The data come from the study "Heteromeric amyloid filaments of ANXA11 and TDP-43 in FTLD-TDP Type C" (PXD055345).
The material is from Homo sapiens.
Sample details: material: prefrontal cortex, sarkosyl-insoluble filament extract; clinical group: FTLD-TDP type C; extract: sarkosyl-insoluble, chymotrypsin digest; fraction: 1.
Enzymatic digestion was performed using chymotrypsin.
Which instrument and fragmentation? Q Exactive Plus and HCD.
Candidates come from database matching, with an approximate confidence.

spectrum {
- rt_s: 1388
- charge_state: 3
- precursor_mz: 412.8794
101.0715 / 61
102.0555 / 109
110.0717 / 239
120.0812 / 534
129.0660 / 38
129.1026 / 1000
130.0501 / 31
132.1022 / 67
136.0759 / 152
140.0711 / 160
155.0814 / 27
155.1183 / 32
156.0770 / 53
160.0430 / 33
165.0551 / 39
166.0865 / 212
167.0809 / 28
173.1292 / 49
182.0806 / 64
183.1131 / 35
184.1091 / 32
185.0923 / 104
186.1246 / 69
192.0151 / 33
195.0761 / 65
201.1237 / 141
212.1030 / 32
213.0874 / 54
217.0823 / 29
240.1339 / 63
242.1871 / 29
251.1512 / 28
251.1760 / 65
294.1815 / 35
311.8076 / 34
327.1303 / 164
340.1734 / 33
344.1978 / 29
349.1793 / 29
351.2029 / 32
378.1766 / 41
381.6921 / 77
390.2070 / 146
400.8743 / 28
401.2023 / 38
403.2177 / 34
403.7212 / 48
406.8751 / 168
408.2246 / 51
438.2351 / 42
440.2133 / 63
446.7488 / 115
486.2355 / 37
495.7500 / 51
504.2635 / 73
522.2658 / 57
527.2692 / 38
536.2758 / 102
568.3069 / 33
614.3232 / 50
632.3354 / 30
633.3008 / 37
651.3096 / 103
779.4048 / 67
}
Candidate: QTDIKENGGKF - firm
Elemental formula: C53H85N15O19; Mass error: +1.4 ppm; Cleavages seen: 9 of 10; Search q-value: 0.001; Species: Homo sapiens
What each peak is:
- a1+, 101.07
- imm(E), 102.06
- imm(F), 120.08
- y1+, 166.09
- internal GK, 186.12
- b2-H2O+, 212.10
- b2-NH3+, 213.09
- internal TD, 217.08
- internal IK, 242.19
- y2+, 294.18
- b3-H2O+, 327.13
- b6-H2O++, 349.18
- y3+, 351.20
- y7-NH3++, 381.69
- y7++, 390.21
- parent-H2O+++, 406.88
- y4+, 408.22
- y8-NH3++, 438.24
- b4-H2O+, 440.21
- y8++, 446.75
- y9-NH3++, 495.75
- y9++, 504.26
- y5+, 522.27
- b10-H2O++, 527.27
- b10++, 536.28
- b5-H2O+, 568.31
- y6-H2O+, 633.30
- y6+, 651.31
- y7+, 779.40